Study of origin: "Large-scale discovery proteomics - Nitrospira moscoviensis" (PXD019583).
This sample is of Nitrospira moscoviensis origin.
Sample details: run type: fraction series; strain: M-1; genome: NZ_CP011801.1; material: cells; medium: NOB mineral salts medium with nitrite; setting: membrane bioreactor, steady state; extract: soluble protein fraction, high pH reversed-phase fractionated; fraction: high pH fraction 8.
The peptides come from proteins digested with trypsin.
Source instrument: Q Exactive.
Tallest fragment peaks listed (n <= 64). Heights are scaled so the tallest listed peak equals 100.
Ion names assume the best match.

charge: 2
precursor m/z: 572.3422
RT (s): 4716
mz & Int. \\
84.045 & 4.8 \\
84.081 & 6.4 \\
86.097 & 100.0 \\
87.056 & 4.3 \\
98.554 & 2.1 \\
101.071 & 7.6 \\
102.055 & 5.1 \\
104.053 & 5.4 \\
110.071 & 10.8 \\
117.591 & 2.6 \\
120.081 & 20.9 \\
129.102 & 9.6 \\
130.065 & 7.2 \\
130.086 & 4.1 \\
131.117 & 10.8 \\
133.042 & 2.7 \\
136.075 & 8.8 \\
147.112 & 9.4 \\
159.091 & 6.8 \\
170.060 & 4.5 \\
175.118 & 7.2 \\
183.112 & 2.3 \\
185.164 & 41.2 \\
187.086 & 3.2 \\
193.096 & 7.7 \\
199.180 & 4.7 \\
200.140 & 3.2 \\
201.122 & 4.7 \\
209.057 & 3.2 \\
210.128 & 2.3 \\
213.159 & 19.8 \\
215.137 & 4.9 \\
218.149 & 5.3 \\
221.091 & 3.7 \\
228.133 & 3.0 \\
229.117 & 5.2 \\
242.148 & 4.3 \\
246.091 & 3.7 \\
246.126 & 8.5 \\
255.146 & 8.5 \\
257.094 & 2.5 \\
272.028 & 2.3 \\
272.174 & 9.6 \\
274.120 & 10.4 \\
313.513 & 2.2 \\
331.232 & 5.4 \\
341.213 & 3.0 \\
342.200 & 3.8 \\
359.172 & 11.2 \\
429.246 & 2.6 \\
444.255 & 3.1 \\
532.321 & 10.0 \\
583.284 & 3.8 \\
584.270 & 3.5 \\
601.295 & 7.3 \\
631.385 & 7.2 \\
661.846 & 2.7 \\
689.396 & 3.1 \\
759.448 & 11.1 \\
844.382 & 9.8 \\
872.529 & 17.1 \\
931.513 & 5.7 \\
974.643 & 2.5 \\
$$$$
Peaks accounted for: {"y1 +K": 147.112, "y2 +A": 218.149, "y3 +I": 331.232, "y6 +MNL": 689.396, "b2 +LV": 213.159, "b3 +E": 342.200, "y1-H2O": 129.102, "y1-NH3": 130.086, "y2-NH3": 201.122, "a2": 185.164, "int NLI": 341.213, "int LMN": 359.172, "E-H2O immonium": 84.045, "K-NH3 immonium": 84.081, "L/I immonium": 86.097, "N immonium": 87.056, "E immonium": 102.055, "M immonium": 104.053}
Peptide call: LVELMNLIAK - 0.99
Mods: none; Calculated monoisotopic mass: 1142.6733 Da; Mass error: -3.0 ppm; Bonds covered: 6 of 9; Protein match: Uncharacterized protein (NITMOv2_3516, A0A0K2GG38); Organism: Nitrospira moscoviensis; Measured neutral mass: 1142.670 Da; Stretches of unproven order: L1-V2, M5-L7